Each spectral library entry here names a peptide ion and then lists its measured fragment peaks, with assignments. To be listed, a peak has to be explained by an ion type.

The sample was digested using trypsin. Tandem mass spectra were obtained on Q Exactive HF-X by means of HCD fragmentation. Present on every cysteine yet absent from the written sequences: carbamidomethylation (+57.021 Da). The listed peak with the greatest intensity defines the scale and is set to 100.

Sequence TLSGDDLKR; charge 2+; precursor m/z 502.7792
790.417 / 78 "y7"
703.383 / 11 "y6"
531.333 / 8 "y4"
493.777 / 3 "precursor-H2O²⁺"
452.255 / 5 "y8²⁺"
416.304 / 8 "y3"
395.712 / 16 "y7²⁺"
258.149 / 4 "LSG internal"
229.121 / 4 "DL internal"
215.142 / 18 "b2"
201.126 / 7 "LS internal"
187.147 / 100 "a2"
175.122 / 13 "y1"
Estimated probability: 0.99